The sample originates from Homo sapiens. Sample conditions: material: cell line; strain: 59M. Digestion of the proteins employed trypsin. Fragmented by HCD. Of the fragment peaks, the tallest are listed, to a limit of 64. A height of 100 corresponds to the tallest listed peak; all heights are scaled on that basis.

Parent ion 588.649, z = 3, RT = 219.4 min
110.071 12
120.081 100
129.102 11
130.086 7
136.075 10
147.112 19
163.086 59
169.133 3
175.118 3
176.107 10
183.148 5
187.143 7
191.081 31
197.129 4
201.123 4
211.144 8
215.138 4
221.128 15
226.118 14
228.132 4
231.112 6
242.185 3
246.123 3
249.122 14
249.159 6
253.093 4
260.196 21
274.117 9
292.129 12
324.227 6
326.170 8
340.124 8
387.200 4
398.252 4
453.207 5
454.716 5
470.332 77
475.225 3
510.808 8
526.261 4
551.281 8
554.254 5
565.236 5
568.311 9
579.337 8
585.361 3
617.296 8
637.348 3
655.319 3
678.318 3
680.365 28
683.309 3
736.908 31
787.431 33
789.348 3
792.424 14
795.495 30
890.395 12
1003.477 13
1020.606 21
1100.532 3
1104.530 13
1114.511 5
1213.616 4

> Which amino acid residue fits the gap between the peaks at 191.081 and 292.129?
Taking the difference yields 101.048, in agreement with threonine (T), residue mass 101.048.

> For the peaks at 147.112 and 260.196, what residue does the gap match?
gap=113.084; residue=leucine or isoleucine (L/I); residue mass=113.084

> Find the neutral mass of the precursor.
Taking the proton mass 1.00728 off the m/z and then multiplying by 3 gives 1762.925 Da.

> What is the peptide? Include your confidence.
(carb)-FTISDHPQPIDPLLK
P(correct): 0.99

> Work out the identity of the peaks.
110.071 is immonium H; 120.081 is immonium F; 129.102 is y1-H2O; 130.086 is y1-NH3; 147.112 is y1; 163.086 is a1; 183.148 is int(PI-CO); 187.143 is y3^2+; 191.081 is b1; 197.129 is int(TI-H2O); 201.123 is int(IS); 211.144 is int(PI); 215.138 is int(TI); 226.118 is int(PQ); 242.185 is y2-H2O; 253.093 is int(DH); 260.196 is y2; 274.117 is b2-H2O; 292.129 is b2; 324.227 is int(PLL); 326.170 is int(PID); 340.124 is int(SDH); 387.200 is b3-H2O; 398.252 is y7^2+; 453.207 is int(ISDH); 470.332 is y4; 510.808 is y9^2+; 551.281 is int(PQPID); 579.337 is y10^2+; 585.361 is y5; 680.365 is y12^2+; 736.908 is y13^2+; 787.431 is y14^2+; 795.495 is y7; 1020.606 is y9

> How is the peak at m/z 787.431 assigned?
Identity of m/z 787.431: y14^2+ - the last 14 residues (TISDHPQPIDPLLK), charge 2+.

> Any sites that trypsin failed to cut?
No site was missed.

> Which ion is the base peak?
Peak m/z 120.081 -> immonium F: the immonium ion of phenylalanine.